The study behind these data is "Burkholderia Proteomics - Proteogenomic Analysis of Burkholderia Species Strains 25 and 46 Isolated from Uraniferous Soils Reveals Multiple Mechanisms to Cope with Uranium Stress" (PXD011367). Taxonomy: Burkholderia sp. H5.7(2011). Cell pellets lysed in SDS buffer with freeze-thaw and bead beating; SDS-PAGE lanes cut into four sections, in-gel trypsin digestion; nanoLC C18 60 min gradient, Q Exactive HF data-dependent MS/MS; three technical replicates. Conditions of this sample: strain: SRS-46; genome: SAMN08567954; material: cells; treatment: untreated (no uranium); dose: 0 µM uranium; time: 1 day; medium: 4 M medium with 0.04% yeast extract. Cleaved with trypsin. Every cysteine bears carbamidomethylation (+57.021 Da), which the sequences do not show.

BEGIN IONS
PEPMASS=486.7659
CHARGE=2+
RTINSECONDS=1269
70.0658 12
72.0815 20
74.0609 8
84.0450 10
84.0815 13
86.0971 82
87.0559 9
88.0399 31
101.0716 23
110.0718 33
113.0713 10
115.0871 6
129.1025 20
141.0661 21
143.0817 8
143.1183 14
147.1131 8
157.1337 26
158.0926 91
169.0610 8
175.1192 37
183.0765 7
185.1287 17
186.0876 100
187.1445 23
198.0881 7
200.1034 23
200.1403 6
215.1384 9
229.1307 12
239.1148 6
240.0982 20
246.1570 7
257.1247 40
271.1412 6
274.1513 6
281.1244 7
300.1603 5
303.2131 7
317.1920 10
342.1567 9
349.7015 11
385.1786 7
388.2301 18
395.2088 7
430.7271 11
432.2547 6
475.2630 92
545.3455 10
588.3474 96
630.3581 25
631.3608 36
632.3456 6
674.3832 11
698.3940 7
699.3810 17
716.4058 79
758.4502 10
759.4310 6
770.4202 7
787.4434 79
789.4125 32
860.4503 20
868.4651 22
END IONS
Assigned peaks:
175.1192	y1
246.1570	y2
317.1920	y3
388.2301	y4
475.2630	y5
588.3474	y6
716.4058	y7
787.4434	y8
186.0876	b2
257.1247	b3
698.3940	y7-H2O
699.3810	y7-NH3
349.7015	y7-H2O(2+)
770.4202	y8-NH3
169.0610	b2-NH3
239.1148	b3-H2O
240.0982	b3-NH3
87.0559	a1
158.0926	a2
229.1307	a3
115.0871	internal AA-CO
143.0817	internal AA
200.1034	internal AQ
271.1412	internal AAQ
84.0450	imm(Q-NH3)
86.0971	imm(L/I)
101.0716	imm(Q)
Call: NAAQLSAAAR
How sure: secure, 99%
Formula: C39H69N15O14 | Calculated mass: 971.5148 Da | Explained intensity: 63% | Backbone bonds with an ion: 8 of 9 | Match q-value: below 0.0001